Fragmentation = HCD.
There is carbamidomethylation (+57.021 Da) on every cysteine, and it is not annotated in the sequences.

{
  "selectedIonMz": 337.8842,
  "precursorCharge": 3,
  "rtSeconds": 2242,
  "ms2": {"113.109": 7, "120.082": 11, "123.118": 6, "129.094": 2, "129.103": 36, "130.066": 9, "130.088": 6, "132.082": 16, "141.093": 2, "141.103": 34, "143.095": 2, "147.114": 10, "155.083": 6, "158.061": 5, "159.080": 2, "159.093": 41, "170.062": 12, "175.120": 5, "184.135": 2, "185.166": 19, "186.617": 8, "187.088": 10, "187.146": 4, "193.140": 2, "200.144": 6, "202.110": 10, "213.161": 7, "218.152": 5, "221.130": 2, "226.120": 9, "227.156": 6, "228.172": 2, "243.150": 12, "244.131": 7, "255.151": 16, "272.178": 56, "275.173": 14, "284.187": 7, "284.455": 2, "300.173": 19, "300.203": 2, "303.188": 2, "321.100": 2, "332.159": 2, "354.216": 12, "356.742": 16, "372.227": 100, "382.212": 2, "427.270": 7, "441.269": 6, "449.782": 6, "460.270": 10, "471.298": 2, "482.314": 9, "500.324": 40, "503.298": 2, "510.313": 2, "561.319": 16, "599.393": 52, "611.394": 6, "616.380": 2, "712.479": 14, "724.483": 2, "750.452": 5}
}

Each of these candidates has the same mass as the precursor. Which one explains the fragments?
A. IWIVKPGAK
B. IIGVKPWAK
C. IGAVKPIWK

Candidate A: IWIVKPGAK. Matched b and y ions: 12 for A, 3 for B and 2 for C.

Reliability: very strong
Explained peaks: 129.10: y1-H2O; 130.09: y1-NH3; 147.11: y1; 155.08: internal-PG; 159.09: Imm-W; 185.17: internal-IV-CO; 186.62: y4²⁺; 213.16: internal-IV; 218.15: y2; 226.12: internal-PGA; 228.17: internal-VK; 272.18: a2; 275.17: y3; 300.17: b2; 300.20: y6²⁺; 354.22: y4-H2O; 356.74: y7²⁺; 372.23: y4; 441.27: y8-NH3²⁺; 449.78: y8²⁺; 500.32: y5; 599.39: y6; 712.48: y7